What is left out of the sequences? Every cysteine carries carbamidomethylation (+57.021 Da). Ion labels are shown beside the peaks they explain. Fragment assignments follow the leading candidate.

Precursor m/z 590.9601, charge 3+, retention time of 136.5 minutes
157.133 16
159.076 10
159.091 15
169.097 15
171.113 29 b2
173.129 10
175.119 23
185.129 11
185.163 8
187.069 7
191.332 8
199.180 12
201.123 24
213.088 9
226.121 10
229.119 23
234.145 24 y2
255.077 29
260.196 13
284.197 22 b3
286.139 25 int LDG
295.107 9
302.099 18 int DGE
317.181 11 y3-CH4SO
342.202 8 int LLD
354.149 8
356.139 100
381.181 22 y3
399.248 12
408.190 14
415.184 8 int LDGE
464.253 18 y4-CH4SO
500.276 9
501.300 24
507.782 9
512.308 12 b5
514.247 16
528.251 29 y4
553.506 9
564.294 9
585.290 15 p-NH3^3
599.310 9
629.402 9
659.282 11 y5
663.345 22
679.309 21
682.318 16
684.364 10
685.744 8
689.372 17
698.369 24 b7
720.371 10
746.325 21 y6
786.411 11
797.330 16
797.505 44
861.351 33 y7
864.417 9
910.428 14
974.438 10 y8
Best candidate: VALLDGEVIDSMFM[+15.9949]SK - 0.99
Modifications: oxidation on M14; Molecular formula: C77H127N17O26S2; Calculated mass: 1769.8580 Da; Error: +0.3 ppm; Neutral mass: 1769.858 Da

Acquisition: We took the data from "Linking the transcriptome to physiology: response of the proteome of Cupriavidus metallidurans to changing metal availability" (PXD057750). The sample was prepared from Cupriavidus metallidurans CH34. Experimental condition: medium: Tris-buffered mineral salt medium with sodium gluconate. Enzyme used for proteolysis: trypsin. Instrument and fragmentation method: Orbitrap Exploris 480, HCD.